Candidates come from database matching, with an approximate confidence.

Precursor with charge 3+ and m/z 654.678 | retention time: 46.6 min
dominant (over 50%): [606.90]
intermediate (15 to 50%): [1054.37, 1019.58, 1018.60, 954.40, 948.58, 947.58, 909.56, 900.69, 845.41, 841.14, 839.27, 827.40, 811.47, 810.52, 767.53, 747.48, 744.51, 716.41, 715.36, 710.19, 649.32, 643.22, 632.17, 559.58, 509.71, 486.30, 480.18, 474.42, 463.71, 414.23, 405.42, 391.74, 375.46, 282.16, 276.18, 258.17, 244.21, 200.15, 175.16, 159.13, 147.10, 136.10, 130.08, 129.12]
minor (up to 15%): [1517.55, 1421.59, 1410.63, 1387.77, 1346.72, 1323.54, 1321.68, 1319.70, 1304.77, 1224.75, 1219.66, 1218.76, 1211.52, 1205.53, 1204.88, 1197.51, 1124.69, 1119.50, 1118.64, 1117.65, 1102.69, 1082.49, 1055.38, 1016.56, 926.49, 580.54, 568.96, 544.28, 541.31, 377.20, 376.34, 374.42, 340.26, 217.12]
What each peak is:
- 147.10: y1
- 276.18: y2
- 377.20: y3
- 747.48: y6
- 374.42: y6 2+
- 947.58: y8
- 474.42: y8 2+
- 1018.60: y9
- 509.71: y9 2+
- 340.26: y9 3+
- 1117.65: y10
- 559.58: y10 2+
- 1218.76: y11
- 1319.70: y12
- 710.19: y13 2+
- 767.53: y14 2+
- 841.14: y15 2+
- 909.56: y16 2+
- 606.90: y16 3+
- 282.16: b3
- 544.28: b5
- 643.22: b6
- 744.51: b7
- 845.41: b8
- 1102.69: b11
- 129.12: y1-H2O
- 258.17: y2-H2O
- 900.69: y16-H2O 2+
- 827.40: b8-H2O
- 926.49: b9-H2O
- 463.71: b9-H2O 2+
- 1197.51: b12-H2O
- 948.58: y8 iso1
- 1019.58: y9 iso1
- 1118.64: y10 iso1
- 1219.66: y11 iso1
Rank 1: SGHFDVTTVASIKEITEK
ID confidence: secure
Chemical formula: C86H140N22O30
Theoretical neutral mass: 1961.0106 Da
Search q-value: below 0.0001
From protein: Disks large homolog 5 (Dlg5, E9Q9R9)
Position in protein: 1797-1814
Neutral mass: 1961.012 Da
Residues whose order the peaks leave open: S1-G2, K13-I15

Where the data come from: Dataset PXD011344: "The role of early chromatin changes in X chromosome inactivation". Species: Mus musculus. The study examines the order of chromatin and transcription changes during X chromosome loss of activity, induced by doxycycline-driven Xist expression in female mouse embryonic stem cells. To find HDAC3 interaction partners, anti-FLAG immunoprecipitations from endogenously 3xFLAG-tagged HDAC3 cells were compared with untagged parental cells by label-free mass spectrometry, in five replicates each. enzyme=trypsin. Tandem mass spectra were obtained on Orbitrap Fusion by means of HCD fragmentation. MS2 resolution: low (0.5 m/z tolerance).